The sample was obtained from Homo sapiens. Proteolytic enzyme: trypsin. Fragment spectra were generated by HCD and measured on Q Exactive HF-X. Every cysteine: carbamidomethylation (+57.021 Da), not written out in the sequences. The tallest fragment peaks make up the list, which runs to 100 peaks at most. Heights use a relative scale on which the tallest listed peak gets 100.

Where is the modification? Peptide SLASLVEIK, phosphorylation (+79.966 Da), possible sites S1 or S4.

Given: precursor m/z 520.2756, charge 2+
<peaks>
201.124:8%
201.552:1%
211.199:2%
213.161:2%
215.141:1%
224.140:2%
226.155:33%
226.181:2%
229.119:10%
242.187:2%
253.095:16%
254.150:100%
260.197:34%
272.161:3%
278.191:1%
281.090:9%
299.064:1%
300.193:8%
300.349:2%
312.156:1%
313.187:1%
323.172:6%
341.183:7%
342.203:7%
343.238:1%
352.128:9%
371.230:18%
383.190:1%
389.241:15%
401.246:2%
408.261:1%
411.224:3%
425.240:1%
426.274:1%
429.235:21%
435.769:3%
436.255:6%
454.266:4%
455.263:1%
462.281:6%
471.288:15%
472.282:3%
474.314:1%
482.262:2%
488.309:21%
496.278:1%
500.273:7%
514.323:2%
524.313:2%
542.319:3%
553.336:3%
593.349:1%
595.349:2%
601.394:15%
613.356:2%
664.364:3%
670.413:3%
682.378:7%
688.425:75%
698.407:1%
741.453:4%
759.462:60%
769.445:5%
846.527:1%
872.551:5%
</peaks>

Agreement with b_3+ at 352.128, y_6+ at 688.425 and y_7+ at 759.462 is found for S1 but not for S4. So it is S1: S(ph)LASLVEIK.

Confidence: very high, 99%
What each peak is: 254.150 b_3-H3PO4+, 688.425 y_6+, 759.462 y_7+, 260.197 y_2+, 429.235 internal-SLVE, 488.309 y_4+, 371.230 y_3-H2O+, 253.095 a_2+, 601.394 y_5+, 471.288 precursor-H3PO4++, 389.241 y_3+, 229.119 internal-VE, 352.128 b_3+, 281.090 b_2+, 201.124 internal-SL, 300.193 internal-SLV, 682.378 b_7-H3PO4+, 341.183 b_4-H3PO4+, 342.203 internal-LVE, 872.551 y_8+, 741.453 y_7-H2O+, 454.266 b_5-H3PO4+, 272.161 internal-LAS, 670.413 y_6-H2O+, 553.336 b_6-H3PO4+, 242.187 y_2-H2O+, 213.161 internal-LV